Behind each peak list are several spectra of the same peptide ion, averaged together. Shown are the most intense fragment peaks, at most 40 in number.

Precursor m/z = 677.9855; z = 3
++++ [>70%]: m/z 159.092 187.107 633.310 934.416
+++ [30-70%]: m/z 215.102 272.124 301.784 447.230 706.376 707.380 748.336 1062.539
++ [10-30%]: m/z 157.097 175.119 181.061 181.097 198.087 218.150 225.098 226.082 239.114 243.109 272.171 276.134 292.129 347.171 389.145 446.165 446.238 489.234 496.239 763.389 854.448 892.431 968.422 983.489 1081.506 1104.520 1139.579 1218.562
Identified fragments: 633.31 = y5, 934.42 = y7, 159.09 = W immonium, 748.34 = y6, 447.23 = y4, 968.42 = b9-NH3, 1104.52 = y9, 1218.56 = y10, 175.12 = y1, 226.08 = b2-NH3, 225.10 = b2-H2O, 446.17 = b4-NH3, 239.11 = internal-TH, 1081.51 = b10-NH3, 243.11 = b2, 389.15 = b3-NH3
Possible sequences:
* QNYGITHNGIWDWGQSR (near certain)
Modified residues: none
Monoisotopic mass: 2030.9347 Da
Share of listed intensity explained: 47%

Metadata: The sample material stems from Escherichia coli. Note that fragmentation was by HCD.